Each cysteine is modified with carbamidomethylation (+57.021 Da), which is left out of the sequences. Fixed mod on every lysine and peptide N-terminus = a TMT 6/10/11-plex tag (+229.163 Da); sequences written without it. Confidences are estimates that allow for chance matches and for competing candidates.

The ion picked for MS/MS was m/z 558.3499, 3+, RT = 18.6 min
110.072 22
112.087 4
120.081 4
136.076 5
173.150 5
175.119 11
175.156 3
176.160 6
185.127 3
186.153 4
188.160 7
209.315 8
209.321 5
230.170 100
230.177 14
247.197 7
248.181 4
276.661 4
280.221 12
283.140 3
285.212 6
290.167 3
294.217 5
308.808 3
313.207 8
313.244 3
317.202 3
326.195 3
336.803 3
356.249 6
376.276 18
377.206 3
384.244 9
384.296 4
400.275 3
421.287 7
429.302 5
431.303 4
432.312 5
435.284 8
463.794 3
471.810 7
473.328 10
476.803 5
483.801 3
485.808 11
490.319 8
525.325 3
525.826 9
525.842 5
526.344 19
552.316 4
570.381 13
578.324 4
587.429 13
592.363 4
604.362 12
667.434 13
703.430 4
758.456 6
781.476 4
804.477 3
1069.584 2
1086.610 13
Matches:
1. KPGQTVNNK (confidence 99%)
PTMs: only the fixed ones; Elemental formula: C65[13C]12H132N17[15N]3O20; Theoretical neutral mass: 1672.0240 Da; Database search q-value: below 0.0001; From protein: Enhancer of polycomb homolog 2 (EPC2, Q52LR7); Measured neutral mass: 1672.028 Da; Residues whose order the peaks leave open: P2-Q4
Assigned peaks: 230.170: tag ion, 283.140: int PGQ, 294.217: b1++, 376.276: y1, 435.284: b4++, 476.803: b5-H2O++, 485.808: b5++, 490.319: y2, 587.429: b1, 592.363: b7++, 604.362: y3, 703.430: y4, 804.477: y5, 1069.584: y8-NH3, 1086.610: y8

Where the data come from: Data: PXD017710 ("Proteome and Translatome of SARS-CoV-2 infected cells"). The analysed material came from Homo sapiens. Sample details: run type: fraction series; material: cells; fraction: 7. Proteins were subjected to digestion with trypsin. Instrument: Q Exactive HF (fragmentation by HCD).